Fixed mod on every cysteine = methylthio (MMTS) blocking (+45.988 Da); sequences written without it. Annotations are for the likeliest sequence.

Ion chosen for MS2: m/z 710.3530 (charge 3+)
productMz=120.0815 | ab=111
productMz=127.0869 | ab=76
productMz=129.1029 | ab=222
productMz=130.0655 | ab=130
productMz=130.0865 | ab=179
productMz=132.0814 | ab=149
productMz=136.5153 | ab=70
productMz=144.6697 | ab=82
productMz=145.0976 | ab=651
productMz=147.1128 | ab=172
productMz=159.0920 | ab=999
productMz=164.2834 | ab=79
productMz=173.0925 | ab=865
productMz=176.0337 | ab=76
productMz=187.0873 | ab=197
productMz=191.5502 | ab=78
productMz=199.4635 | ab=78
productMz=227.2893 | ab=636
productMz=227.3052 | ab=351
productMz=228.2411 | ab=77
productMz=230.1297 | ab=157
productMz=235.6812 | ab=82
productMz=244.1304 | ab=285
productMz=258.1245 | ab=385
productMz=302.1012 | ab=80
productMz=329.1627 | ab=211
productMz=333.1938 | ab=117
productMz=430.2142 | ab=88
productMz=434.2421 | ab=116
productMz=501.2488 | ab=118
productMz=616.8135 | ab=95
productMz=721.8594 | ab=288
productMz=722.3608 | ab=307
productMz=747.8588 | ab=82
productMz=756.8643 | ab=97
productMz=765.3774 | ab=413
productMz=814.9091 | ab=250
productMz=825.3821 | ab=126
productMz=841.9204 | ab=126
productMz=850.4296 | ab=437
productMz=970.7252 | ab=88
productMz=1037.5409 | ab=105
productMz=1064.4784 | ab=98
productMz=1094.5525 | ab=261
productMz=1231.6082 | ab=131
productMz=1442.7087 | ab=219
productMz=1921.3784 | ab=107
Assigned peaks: 147.1128 [y1 +K] | 333.1938 [y2 +W] | 434.2421 [y3 +T] | 825.3821 [y6 +FDE] | 1037.5409 [y8 +IV] | 1094.5525 [y9 +G] | 1231.6082 [y10 +H] | 1442.7087 [y12 +PN] | 721.8594 [y12^2+] | 765.3774 [y13^2+ +S] | 814.9091 [y14^2+ +V] | 850.4296 [y15^2+ +A] | 173.0925 [b2 +TA] | 244.1304 [b3 +A] | 430.2142 [b4 +W] | 501.2488 [b5 +A] | 129.1029 [y1-H2O] | 130.0865 [y1-NH3] | 756.8643 [y13-NH3^2+] | 841.9204 [y15-NH3^2+] | 145.0976 [a2] | 230.1297 [int(AW-CO)] | 258.1245 [int(AW)] | 329.1627 [int(AAW)] | 120.0815 [immonium F] | 159.0920 [immonium W] | 722.3608 [y12^2+ isotope]
Best match: TAAWAVSPNHGIVFDETWK
ID confidence: 0.99
PTMs: none | Molecular formula: C99H141N25O28 | Calculated mass: 2128.0378 Da | Mass error: -0.3 ppm | Explained intensity: 73% | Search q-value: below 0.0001 | Observed mass: 2128.037 Da

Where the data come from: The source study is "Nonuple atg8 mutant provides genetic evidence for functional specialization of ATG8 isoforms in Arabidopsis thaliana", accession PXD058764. The sample analysed here came from Arabidopsis thaliana. Sample conditions: strain: Col-0; material: seedlings, 7-day-old; extract: streptavidin pull-down of biotinylated proteins, on-bead trypsin digest. Digestion of the proteins employed trypsin. Tandem mass spectra were obtained on Orbitrap Exploris 480 by means of HCD fragmentation.